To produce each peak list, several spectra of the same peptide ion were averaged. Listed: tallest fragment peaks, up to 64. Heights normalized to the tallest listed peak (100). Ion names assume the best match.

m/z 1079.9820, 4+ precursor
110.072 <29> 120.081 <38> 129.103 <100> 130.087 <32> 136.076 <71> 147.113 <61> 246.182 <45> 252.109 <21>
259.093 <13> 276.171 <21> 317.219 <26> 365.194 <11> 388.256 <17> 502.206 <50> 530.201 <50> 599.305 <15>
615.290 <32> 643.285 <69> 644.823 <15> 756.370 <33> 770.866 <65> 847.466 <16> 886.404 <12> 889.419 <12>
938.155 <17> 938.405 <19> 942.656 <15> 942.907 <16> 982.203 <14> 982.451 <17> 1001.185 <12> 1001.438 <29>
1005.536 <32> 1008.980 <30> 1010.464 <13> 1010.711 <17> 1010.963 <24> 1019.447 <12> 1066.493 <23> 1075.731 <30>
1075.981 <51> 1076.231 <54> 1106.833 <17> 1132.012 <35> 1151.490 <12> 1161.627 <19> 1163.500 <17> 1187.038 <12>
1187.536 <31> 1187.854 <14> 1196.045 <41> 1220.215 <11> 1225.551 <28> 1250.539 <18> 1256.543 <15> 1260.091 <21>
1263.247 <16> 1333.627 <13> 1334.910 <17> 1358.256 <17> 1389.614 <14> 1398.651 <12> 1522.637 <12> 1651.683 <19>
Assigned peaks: y1 +K at 147.113, y2 +V at 246.182, y3 +A at 317.219, y4 +A at 388.256, y11++ at 644.823, y13++ +HD at 770.866, y17++ at 1008.980, y18++ +D at 1066.493, y19++ +M at 1132.012, y20++ +Q at 1196.045, y21++ +K at 1260.091, y22++ +F at 1333.627, y22+++ at 889.419, y29+++ at 1187.854, y30+++ +L at 1225.551, y31+++ +L at 1263.247, y33++++ +NH at 1010.464, b4 at 530.201, b5 +L at 643.285, b6 +L at 756.370, b9 +EDY at 1163.500, b12 +TEE at 1522.637, b13 +E at 1651.683, y1-H2O at 129.103, y1-NH3 at 130.087, y20-H2O++ at 1187.038, y20-NH3++ at 1187.536, b16-NH3++ at 1019.447, a4 at 502.206, a5 at 615.290, precursor-NH3++++ at 1075.731, internal NH at 252.109, internal EE at 259.093, internal FK at 276.171, internal NHL at 365.194, immonium H at 110.072, immonium F at 120.081, immonium Y at 136.076, y33++++ 13C at 1010.711, y33++++ 13C2 at 1010.963, precursor-NH3++++ 13C at 1075.981, precursor-NH3++++ 13C2 at 1076.231
Ranked matches: {"YDNHLLEDYTEEEFKQMDTFIDHDRDMTFSYAAVK": "99%"}
Modifications: none
Chemical formula: C191H274N46O65S2
Share of listed intensity explained: 78%
Backbone bonds with an ion: 18 of 34
Protein match: Ribonucleoside-diphosphate reductase 1 subunit alpha (nrdA, P00452)
Location: 115-149
Species: Escherichia coli
Residues the ladder does not order: Y1-D2, N3-H4, E7-Y9, T10-E12, T19-D22, H23-D24, R25-Y31

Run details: The origin of the sample is Escherichia coli. MS/MS fragmentation: HCD.